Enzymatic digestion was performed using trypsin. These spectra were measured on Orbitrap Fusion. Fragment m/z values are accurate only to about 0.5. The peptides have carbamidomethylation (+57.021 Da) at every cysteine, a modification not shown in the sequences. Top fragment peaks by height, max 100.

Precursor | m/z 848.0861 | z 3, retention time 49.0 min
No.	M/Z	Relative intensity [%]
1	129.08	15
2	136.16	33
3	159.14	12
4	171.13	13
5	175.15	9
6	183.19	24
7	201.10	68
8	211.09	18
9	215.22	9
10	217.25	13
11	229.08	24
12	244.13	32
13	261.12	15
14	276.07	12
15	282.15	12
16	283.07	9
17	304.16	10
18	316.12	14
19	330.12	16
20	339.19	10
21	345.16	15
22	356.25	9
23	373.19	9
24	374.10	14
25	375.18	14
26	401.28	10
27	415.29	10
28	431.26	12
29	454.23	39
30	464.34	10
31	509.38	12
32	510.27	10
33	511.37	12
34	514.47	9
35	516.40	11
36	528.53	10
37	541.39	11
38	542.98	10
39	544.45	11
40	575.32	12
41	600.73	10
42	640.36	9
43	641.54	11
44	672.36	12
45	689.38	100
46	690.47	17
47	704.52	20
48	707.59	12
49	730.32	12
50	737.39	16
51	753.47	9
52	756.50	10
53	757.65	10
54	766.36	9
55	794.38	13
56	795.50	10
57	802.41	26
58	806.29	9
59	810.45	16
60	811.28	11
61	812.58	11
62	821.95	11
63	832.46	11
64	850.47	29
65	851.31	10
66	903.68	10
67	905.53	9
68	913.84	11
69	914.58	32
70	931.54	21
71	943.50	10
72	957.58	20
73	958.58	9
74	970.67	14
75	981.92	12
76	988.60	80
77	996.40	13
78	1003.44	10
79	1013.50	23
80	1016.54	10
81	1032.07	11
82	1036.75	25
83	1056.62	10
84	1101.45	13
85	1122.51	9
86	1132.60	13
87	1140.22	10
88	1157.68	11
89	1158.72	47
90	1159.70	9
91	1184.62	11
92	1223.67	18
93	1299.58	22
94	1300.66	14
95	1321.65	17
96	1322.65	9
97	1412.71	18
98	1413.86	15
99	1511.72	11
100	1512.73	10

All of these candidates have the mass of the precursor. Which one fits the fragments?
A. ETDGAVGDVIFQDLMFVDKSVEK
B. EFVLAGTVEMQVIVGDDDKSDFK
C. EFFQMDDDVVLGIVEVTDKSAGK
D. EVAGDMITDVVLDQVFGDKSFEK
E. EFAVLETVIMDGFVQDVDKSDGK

Option D.

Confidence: firm, 99%
Fragment matches:
| m/z | ion |
|---|---|
| 276.07 | y2+ |
| 510.27 | y4+ |
| 753.47 | y6+ |
| 810.45 | y7+ |
| 957.58 | y8+ |
| 1056.62 | y9+ |
| 1184.62 | y10+ |
| 1299.58 | y11+ |
| 1412.71 | y12+ |
| 1511.72 | y13+ |
| 756.50 | y13++ |
| 970.67 | y17++ |
| 1122.51 | y20++ |
| 1157.68 | y21++ |
| 229.08 | b2+ |
| 129.08 | y1-H2O+ |
| 211.09 | b2-H2O+ |
| 282.15 | b3-H2O+ |
| 339.19 | b4-H2O+ |
| 454.23 | b5-H2O+ |
| 1013.50 | b10-H2O+ |
| 201.10 | a2+ |
| 1003.44 | a10+ |
| 811.28 | y7+ iso1 |
| 958.58 | y8+ iso1 |
| 1300.66 | y11+ iso1 |
| 1413.86 | y12+ iso1 |
| 1512.73 | y13+ iso1 |